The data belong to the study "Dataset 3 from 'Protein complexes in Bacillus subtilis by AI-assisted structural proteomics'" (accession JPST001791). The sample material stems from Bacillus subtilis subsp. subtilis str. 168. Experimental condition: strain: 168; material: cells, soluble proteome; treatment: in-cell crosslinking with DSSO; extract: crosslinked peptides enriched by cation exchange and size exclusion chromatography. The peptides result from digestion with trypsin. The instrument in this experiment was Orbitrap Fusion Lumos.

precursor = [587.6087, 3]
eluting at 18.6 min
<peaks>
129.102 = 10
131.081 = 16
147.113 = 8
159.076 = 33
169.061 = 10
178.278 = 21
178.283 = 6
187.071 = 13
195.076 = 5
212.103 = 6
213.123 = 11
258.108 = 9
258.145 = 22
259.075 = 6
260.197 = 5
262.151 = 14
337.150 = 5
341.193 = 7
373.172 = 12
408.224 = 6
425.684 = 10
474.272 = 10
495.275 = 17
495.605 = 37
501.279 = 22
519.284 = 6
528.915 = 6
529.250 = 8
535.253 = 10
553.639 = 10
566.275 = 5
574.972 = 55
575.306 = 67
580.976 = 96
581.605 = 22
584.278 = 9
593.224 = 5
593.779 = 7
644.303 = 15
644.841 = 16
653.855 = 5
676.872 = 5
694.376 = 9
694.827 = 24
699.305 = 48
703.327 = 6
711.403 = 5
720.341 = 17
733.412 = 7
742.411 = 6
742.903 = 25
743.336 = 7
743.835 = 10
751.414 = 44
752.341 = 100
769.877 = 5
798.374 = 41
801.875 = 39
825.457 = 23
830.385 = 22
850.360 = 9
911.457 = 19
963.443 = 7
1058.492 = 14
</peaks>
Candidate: TGVDTTQM(ox)IVDQDGHK
Confidence: confident
Alternatives: none found
Chemical formula: C71H117N21O29S
Monoisotopic mass: 1759.8047 Da
Precursor error: -0.2 ppm
Explained intensity: 46%
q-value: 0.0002
Taxon: Bacillus subtilis
Order not shown by the fragments: Q12-D13, G14-H15
Peaks accounted for: y(1) at 147.113, y(3) at 341.193, y(5) at 584.278, y(6) at 699.305, y(7) at 798.374, y(8) at 911.457, y(9) at 1058.492, y(10) 2+ at 593.779, y(11) 2+ at 644.303, y(12) 2+ at 694.827, y(13) 2+ at 752.341, y(14) 2+ at 801.875, y(15) 2+ at 830.385, b(2) at 159.076, b(3) at 258.145, b(4) at 373.172, b(7) at 703.327, b(8) at 850.360, b(9) at 963.443, y(1)-H2O at 129.102, y(13)-CH4SO 2+ at 720.341, y(13)-H2O 2+ at 743.336, y(14)-CH4SO 2+ at 769.877, a(2) at 131.081, p-CH4SO 3+ at 566.275, p-H2O 3+ at 581.605, y(13)-H2O 2+ 13C at 743.835